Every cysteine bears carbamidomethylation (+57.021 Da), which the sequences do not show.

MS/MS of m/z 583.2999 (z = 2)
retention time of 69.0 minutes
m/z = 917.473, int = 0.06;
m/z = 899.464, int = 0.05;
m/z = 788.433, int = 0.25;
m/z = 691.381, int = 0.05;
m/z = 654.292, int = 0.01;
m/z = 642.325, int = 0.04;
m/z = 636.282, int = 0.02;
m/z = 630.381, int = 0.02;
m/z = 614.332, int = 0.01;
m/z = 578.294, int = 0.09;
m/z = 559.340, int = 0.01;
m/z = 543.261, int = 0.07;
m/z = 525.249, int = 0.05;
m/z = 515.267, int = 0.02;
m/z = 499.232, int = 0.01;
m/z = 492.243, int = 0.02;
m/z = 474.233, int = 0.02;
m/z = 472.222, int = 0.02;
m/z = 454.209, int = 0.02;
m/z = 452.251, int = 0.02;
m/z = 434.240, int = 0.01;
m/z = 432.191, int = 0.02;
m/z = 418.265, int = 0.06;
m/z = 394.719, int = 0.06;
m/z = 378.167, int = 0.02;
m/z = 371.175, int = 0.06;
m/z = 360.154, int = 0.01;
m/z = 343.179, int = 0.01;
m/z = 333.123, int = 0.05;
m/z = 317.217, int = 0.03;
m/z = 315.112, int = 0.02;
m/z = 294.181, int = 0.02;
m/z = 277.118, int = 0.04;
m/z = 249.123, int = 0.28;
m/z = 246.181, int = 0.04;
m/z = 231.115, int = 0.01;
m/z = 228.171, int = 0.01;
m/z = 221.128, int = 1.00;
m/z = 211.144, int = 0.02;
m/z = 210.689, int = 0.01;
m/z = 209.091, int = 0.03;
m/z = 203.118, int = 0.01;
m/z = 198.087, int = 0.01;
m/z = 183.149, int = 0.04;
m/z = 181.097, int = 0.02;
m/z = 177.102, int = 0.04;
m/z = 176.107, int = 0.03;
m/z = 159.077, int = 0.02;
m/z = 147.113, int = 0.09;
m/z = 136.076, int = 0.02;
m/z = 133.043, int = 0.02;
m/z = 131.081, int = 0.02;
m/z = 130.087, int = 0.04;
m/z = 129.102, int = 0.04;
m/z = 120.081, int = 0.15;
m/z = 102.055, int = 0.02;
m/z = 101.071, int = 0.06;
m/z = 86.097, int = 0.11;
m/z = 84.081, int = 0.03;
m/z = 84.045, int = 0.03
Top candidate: TFEPLCTAVK
Confidence: almost certain
Modified residues: only the fixed ones
Formula: C52H84N12O16S
Theoretical neutral mass: 1164.5849 Da
Mass error: +0.3 ppm
Explained intensity: 84%
Measured neutral mass: 1164.585 Da
Residues whose order the peaks leave open: T1-F2
Interpreted peaks:
147.113	y(1)
246.181	y(2)
317.217	y(3)
418.265	y(4)
578.294	y(5)
691.381	y(6)
788.433	y(7)
394.719	y(7)^2
917.473	y(8)
249.123	b(2)
378.167	b(3)
129.102	y(1)-H2O
130.087	y(1)-NH3
228.171	y(2)-H2O
899.464	y(8)-H2O
231.115	b(2)-H2O
360.154	b(3)-H2O
221.128	a(2)
183.149	int(PL-CO)
211.144	int(PL)
277.118	int(FE)
315.112	int(CTA-H2O)
333.123	int(CTA)
371.175	int(PLC)
432.191	int(CTAV)
472.222	int(PLCT)
543.261	int(PLCTA)
642.325	int(PLCTAV)
84.045	immonium E-H2O
84.081	immonium K-NH3
86.097	immonium L/I
102.055	immonium E
120.081	immonium F
133.043	immonium C(cam)

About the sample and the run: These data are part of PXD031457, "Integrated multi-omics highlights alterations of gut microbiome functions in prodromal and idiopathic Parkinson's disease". The sample: organism: human gut metagenome; material: feces; clinical group: idiopathic REM sleep behaviour disorder. The protease used was trypsin. The peptides were measured on Q Exactive HF.